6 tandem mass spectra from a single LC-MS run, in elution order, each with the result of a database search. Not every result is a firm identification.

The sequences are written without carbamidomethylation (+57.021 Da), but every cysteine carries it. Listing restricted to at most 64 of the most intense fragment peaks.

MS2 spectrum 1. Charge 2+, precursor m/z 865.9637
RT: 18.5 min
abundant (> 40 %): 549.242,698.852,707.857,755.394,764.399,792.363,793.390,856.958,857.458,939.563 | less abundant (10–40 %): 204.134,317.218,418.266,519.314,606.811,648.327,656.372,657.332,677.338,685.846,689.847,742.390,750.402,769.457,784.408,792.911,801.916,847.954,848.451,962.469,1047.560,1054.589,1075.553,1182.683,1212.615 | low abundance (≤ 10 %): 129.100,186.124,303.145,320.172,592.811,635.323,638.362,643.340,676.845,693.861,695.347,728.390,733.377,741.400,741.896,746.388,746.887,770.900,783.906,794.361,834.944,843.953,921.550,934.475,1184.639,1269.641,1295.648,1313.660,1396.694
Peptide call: no reliable match

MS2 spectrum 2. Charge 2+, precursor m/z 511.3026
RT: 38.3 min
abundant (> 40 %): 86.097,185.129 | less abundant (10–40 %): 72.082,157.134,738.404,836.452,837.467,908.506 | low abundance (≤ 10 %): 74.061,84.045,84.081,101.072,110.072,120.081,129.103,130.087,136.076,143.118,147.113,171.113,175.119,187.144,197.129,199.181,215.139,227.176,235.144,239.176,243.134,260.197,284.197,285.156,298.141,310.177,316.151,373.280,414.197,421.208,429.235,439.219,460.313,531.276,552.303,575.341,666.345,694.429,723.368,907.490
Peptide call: not identified

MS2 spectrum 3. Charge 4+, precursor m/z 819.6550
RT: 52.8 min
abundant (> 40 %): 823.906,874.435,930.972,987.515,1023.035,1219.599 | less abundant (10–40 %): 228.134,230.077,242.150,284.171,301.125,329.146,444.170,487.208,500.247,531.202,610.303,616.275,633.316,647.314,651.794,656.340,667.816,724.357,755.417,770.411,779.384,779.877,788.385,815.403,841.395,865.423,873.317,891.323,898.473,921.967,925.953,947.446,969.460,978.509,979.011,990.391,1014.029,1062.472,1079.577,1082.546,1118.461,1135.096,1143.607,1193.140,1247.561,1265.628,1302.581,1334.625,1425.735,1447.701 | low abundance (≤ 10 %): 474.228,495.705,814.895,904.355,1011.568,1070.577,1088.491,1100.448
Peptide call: no confident match

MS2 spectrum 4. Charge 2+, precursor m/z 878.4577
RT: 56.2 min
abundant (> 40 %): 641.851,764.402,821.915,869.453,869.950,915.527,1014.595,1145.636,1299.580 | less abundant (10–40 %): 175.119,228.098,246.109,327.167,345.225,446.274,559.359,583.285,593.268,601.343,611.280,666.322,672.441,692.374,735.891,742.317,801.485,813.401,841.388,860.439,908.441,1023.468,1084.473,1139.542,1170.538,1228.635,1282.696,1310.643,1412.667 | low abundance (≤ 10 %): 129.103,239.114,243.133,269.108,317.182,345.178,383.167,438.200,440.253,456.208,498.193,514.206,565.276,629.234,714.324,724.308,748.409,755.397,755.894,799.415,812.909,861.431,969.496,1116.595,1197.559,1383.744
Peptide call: unidentified
Part of the spectrum fits: TGSVLEFDCFGQQLR (2+), giving y1 175.12, b3 246.11, b4 345.18, y5 601.34, y6 748.41, y7 908.44, y8 1023.47, y9 1170.54, y10 1299.58, y11 1412.67

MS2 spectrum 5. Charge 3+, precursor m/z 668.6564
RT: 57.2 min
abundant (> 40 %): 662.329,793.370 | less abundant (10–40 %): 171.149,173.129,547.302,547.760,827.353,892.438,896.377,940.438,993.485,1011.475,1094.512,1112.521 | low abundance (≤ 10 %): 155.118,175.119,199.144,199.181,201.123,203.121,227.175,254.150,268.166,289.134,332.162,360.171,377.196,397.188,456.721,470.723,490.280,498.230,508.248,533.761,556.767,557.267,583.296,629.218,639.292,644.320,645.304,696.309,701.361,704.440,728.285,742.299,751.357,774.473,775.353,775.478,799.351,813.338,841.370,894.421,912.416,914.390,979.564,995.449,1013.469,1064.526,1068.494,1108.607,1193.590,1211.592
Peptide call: none found

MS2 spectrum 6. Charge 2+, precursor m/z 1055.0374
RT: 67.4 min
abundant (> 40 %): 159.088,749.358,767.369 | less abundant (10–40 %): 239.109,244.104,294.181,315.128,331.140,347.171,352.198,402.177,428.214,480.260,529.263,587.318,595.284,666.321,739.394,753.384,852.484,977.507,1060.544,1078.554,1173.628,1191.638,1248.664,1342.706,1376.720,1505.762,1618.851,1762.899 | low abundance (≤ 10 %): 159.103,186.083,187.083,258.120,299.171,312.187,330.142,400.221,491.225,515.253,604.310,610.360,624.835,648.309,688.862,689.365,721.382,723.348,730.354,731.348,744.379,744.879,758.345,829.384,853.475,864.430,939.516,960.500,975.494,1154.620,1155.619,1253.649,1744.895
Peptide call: unassigned

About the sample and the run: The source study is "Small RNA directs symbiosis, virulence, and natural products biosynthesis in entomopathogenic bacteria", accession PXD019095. The sample originates from Photorhabdus laumondii. Proteins were digested with trypsin. Mass spectrometer: Q Exactive.